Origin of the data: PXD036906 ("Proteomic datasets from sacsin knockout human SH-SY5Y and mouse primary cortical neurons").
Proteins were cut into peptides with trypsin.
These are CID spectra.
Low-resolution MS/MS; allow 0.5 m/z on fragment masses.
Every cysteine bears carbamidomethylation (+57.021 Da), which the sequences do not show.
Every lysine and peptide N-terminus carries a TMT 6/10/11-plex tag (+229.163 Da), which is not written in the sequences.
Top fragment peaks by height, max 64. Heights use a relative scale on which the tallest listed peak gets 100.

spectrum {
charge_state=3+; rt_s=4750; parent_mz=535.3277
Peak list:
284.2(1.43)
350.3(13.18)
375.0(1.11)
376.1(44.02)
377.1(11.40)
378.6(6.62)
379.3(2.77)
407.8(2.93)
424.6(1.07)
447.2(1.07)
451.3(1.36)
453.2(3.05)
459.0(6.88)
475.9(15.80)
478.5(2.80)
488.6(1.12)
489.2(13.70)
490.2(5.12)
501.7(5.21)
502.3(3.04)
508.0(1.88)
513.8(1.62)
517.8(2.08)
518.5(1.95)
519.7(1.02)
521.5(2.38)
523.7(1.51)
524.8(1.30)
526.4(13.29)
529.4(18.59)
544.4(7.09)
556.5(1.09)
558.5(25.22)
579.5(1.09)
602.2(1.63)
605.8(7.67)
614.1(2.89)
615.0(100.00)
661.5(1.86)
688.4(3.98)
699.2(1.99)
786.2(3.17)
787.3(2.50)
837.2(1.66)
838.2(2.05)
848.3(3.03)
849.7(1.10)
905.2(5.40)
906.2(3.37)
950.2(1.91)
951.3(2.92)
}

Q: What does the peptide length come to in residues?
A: Number of residues: 10.

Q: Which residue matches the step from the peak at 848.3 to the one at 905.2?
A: Delta = 56.9; match: glycine (G) (residue mass 57.0).

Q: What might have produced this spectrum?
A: TILMCGPLIK (0.99)

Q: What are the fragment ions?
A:
ion	m/z
b9 2+	615.0
y1	376.1
b8 2+	558.5
y2	489.2
y4 2+	350.3
y1 iso1	377.1
b9-H2O 2+	605.8
y5 2+	378.6
b6	905.2
b7 2+	501.7
y2 iso1	490.2
b4	688.4
b6 iso1	906.2
b6 2+	453.2
b5	848.3

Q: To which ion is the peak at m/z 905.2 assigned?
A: m/z 905.2 represents b6, namely the first 6 residues (TILMCG), charge 1+.

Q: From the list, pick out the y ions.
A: y1, y2, y4 and y5.

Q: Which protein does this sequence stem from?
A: Proline-, glutamic acid- and leucine-rich protein 1 (Pelp1, Q9DBD5), residues 533 to 542.